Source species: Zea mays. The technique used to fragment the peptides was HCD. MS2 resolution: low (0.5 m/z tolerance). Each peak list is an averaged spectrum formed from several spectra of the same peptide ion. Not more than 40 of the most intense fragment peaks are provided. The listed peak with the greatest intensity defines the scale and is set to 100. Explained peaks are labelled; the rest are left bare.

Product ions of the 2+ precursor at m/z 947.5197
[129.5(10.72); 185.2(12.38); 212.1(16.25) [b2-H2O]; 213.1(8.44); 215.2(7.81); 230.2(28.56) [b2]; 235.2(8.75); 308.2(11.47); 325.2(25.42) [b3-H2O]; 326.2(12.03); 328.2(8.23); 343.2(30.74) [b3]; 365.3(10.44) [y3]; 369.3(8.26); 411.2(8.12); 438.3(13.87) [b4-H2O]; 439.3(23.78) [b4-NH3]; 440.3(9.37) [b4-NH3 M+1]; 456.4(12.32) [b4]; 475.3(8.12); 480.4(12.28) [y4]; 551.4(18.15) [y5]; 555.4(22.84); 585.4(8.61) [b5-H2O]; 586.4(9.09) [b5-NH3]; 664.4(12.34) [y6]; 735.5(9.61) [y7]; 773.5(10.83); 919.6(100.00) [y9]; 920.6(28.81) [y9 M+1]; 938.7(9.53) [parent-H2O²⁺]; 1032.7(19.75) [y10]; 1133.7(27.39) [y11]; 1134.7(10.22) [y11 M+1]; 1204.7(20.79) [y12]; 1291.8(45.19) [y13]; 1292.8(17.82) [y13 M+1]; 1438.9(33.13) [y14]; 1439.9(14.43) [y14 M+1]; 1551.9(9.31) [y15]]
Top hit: QTLLFSATLPSALADFAK
Confidence in the match: 0.99
Mods: none | Elemental formula: C88H140N20O26 | Intensity explained: 81%